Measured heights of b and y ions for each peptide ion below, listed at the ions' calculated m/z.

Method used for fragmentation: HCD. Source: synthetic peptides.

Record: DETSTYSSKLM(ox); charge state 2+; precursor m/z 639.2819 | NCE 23
166.053;42 [y1] 245.077;67 [b2]
279.137;18 [y2] 346.124;48 [b3]
407.232;13 [y3] 423.207;5 [y7++]
433.157;10 [b4] 494.264;27 [y4]
517.247;32 [y9++] 534.204;9 [b5]
581.296;100 [y5] 697.268;8 [b6]
744.360;90 [y6] 784.300;3 [b7]
845.407;55 [y7] 932.439;55 [y8]
999.427;4 [b9] 1033.487;32 [y9]
1112.511;16 [b10]

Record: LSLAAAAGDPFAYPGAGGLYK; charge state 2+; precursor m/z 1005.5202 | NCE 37
147.113;6 [y1] 201.123;29 [b2]
310.176;17 [y2] 314.207;11 [b3]
385.245;10 [b4] 423.260;6 [y3]
456.282;7 [b5] 480.282;8 [y4]
527.319;5 [b6] 537.303;17 [y5]
572.295;1 [y11++] 608.340;8 [y6]
665.362;9 [y7] 762.414;100 [y8]
770.404;1 [b9] 925.478;15 [y9]
996.515;5 [y10] 1143.583;1 [y11]
1240.636;15 [y12] 1355.663;1 [y13]
1412.684;2 [y14] 1483.722;1 [y15]
1554.759;1 [y16] 1625.796;1 [y17]

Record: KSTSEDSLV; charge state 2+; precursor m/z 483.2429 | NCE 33
118.086;100 [y1] 216.134;3 [b2]
231.170;14 [y2] 317.182;4 [b3]
318.202;1 [y3] 324.645;2 [b6++]
368.161;5 [b7++] 404.214;4 [b4]
433.229;1 [y4] 533.257;13 [b5]
648.284;22 [b6] 735.316;73 [b7]
750.352;1 [y7] 848.400;37 [b8]

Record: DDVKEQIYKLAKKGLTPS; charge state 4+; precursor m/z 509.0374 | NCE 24
106.050;7 [y1] 203.103;51 [y2]
231.061;18 [b2] 304.150;2 [y3]
330.130;2 [b3] 358.167;2 [b6++]
414.709;1 [b7++] 482.961;2 [y13+++]
520.631;2 [b13+++] 521.835;2 [y10++]
525.975;1 [y14+++] 568.673;14 [y15+++]
577.333;6 [b15+++] 601.696;52 [y16+++]
603.366;9 [y11++] 611.016;100 [b16+++]
640.038;8 [y17+++] 643.367;3 [b17+++]
659.908;3 [y12++] 715.326;4 [b6]

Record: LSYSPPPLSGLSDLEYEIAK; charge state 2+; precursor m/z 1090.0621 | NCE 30
147.113;4 [y1] 201.123;5 [b2]
218.150;6 [y2] 331.234;3 [y3]
364.187;2 [b3] 451.219;5 [b4]
623.340;3 [y5] 767.904;5 [y14++]
816.430;26 [y15++] 864.956;70 [y16++]
865.467;100 [y7] 908.472;3 [y17++]
1067.526;6 [y9] 1237.631;3 [y11]
1534.800;8 [y14] 1631.853;11 [y15]
1728.905;5 [y16]

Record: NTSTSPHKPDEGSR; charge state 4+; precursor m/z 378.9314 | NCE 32
175.119;14 [y1] 216.098;6 [b2]
262.151;7 [y2] 319.172;37 [y3]
330.651;10 [y6++] 341.505;33 [y9+++]
370.516;15 [y10+++] 394.698;18 [y7++]
448.215;35 [y4] 463.228;41 [y8++]
511.754;42 [y9++] 563.242;10 [y5]
605.794;9 [y11++] 660.295;100 [y6]
788.390;24 [y7]

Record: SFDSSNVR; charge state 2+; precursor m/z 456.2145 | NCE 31
175.119;7 [y1] 235.108;17 [b2]
274.187;2 [y2] 350.135;5 [b3]
388.230;4 [y3] 412.698;2 [y7++]
475.262;9 [y4] 562.294;37 [y5]
677.321;100 [y6] 824.390;3 [y7]

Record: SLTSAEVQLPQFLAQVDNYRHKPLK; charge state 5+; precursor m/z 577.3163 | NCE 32
147.113;31 [y1] 201.123;45 [b2]
260.197;7 [y2] 302.171;6 [b3]
357.250;38 [y3] 460.240;11 [b5]
466.593;2 [y11+++] 528.309;16 [y8++]
585.823;19 [y9++] 589.283;23 [b6]
635.357;23 [y10++] 652.027;100 [y16+++]
688.351;17 [b7] 689.721;9 [y17+++]
699.386;31 [y11++] 734.905;68 [y12++]
791.447;32 [y13++] 816.410;19 [b8]
864.981;44 [y14++] 929.010;13 [y15++]
929.494;13 [b9] 977.536;25 [y16++]

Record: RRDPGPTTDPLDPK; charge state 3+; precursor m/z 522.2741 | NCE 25
147.113;1 [y1] 157.108;1 [b2++]
214.622;5 [b3++] 244.166;47 [y2]
291.659;1 [b5++] 313.210;1 [b2]
359.193;1 [y3] 390.709;1 [b7++]
393.206;1 [y7++] 428.236;3 [b3]
441.233;1 [b8++] 492.256;1 [y9++]
498.746;26 [b9++] 569.293;1 [y11++]
569.329;4 [y5] 603.815;1 [b11++]
661.328;100 [b12++] 684.356;1 [y6]
709.855;1 [b13++] 785.404;1 [y7]
996.486;1 [b9] 1137.579;1 [y11]

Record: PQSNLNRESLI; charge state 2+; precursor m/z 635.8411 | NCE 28
132.102;14 [y1] 226.119;65 [b2]
245.186;8 [y2] 313.151;11 [b3]
405.714;2 [b7++] 427.194;6 [b4]
470.236;10 [b8++] 513.752;38 [b9++]
540.278;5 [b5] 570.294;30 [b10++]
654.321;2 [b6] 731.405;18 [y6]
810.422;3 [b7] 844.489;10 [y7]
939.464;6 [b8] 958.532;16 [y8]
1026.496;11 [b9] 1045.564;100 [y9]
1139.580;8 [b10] 1173.622;20 [y10]

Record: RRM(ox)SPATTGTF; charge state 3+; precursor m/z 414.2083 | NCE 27
166.086;90 [y1] 267.134;9 [y2]
358.187;3 [b6++] 408.711;7 [b7++]
459.235;22 [b8++] 487.745;79 [b9++]
538.269;100 [b10++]